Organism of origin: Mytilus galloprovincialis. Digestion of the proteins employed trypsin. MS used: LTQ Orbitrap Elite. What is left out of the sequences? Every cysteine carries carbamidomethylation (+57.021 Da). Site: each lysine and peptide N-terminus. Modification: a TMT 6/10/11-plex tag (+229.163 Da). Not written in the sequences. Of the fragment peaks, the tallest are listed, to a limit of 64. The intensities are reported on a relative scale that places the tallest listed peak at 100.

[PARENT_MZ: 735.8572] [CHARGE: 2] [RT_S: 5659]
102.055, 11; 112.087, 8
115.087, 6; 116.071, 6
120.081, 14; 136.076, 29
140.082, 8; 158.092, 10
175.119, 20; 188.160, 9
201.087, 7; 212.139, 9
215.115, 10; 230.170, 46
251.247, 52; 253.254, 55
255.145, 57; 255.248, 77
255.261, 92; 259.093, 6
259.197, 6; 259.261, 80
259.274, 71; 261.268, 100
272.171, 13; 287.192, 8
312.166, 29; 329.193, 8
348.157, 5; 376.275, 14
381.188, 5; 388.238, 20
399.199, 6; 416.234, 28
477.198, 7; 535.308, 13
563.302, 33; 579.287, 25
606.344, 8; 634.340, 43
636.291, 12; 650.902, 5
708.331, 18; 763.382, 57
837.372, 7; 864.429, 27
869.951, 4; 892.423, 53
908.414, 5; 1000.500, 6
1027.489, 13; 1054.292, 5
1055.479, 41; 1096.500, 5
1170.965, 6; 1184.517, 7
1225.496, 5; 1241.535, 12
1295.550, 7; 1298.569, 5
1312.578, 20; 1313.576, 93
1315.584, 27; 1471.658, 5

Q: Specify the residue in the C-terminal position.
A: That is arginine (R).

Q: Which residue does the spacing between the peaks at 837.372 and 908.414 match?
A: It works out to 71.042, which fits alanine (A) (residue mass 71.037).

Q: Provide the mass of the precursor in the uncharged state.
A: From (m/z − 1.00728) × 2 we get 1469.700 Da.

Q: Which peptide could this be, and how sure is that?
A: GEFAEEYSGPR
How sure: high, 99%

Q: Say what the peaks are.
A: 102.055 [E immonium], 112.087 [R-NH3 immonium], 120.081 [F immonium], 136.076 [Y immonium], 158.092 [y1-NH3], 175.119 [y1], 230.170 [cleaved tag], 255.145 [y2-NH3], 259.197 [a1], 272.171 [y2], 287.192 [b1], 312.166 [y3-NH3], 329.193 [y3], 348.157 [int(EFA)], 388.238 [a2], 399.199 [y4-NH3], 416.234 [b2], 477.198 [int(EFAE)], 535.308 [a3], 563.302 [b3], 579.287 [y5], 606.344 [a4], 634.340 [b4], 708.331 [y6], 763.382 [b5], 837.372 [y7], 864.429 [a6], 892.423 [b6], 908.414 [y8], 1027.489 [a7], 1055.479 [b7], 1184.517 [y10]

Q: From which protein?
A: Protein disulfide-isomerase (MGAL_10B041861, A0A8B6G1S8), residues 101 to 111.

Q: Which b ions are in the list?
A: b1, b2, b3, b4, b5, b6 and b7.

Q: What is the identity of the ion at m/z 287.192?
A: Identity of m/z 287.192: b1 - the first residue (G), charge 1+.